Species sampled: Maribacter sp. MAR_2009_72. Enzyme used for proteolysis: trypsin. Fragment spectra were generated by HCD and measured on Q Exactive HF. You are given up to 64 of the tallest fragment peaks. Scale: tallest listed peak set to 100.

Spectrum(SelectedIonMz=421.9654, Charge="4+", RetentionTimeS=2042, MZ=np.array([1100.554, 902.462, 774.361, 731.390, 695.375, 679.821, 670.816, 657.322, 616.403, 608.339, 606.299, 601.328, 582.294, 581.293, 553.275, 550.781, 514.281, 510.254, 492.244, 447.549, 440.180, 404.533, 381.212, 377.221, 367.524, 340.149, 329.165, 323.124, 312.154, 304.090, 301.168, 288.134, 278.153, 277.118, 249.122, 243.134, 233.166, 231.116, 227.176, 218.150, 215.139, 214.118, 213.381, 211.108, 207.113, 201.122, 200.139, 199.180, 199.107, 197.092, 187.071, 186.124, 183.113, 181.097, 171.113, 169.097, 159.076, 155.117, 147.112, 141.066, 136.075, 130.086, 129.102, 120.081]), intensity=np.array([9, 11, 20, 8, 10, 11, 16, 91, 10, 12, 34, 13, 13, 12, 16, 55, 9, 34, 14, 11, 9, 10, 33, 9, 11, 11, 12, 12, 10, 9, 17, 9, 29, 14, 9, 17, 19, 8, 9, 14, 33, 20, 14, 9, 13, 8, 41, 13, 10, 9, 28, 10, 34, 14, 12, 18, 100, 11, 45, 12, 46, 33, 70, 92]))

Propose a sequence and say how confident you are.
VNLEEPTKMEHVMK, 0.99

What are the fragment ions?
y1-H2O at 129.10; y9²⁺ at 550.78; y1 at 147.11; y10-H2O²⁺ at 606.30; y1-NH3 at 130.09; y2 at 278.15; b2 at 214.12; y6 at 774.36; y11-H2O²⁺ at 670.82; y11²⁺ at 679.82; y9³⁺ at 367.52; y7 at 902.46; a2 at 186.12; b2-NH3 at 197.09; y3 at 377.22; y9 at 1100.55; y4 at 514.28

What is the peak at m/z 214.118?
At m/z 214.118 the ion is b2, which denotes the first 2 residues (VN), charge 1+.

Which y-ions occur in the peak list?
y1, y2, y3, y4, y6, y7, y9 and y11.

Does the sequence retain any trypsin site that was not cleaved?
It contains 1, located after K8.